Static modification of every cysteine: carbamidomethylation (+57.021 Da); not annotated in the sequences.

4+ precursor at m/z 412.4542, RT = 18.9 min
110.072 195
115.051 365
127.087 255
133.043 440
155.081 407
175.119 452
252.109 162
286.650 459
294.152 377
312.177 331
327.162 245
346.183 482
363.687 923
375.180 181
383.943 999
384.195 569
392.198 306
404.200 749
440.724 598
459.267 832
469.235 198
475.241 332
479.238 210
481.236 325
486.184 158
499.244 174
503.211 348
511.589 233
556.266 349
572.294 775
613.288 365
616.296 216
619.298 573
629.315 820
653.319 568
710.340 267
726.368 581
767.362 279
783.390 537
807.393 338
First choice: GGPMRGGPGPGPGPYHR 99%
Formula: C71H107N25O19S
Calculated monoisotopic mass: 1645.7896 Da
Species: Homo sapiens
Measured neutral mass: 1645.788 Da
Peak assignments:
175.119  y1
312.177  y2
475.241  y3
572.294  y4
286.650  y4^2
629.315  y5
726.368  y6
363.687  y6^2
783.390  y7
392.198  y7^2
440.724  y8^2
294.152  y8^3
469.235  y9^2
479.238  y14^3
511.589  y15^3
383.943  y15^4
115.051  b2
499.244  b5
556.266  b6
613.288  b7
710.340  b8
767.362  b9
481.236  b5-H2O
375.180  b9-H2O^2
127.087  internal GP-CO
155.081  internal GP
110.072  immonium H
384.195  y15^4 isotope

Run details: Species: Homo sapiens. Sample details: strain: U2OS; material: cells; method: Q Exactive HF. Enzyme: trypsin. Fragmentation | HCD.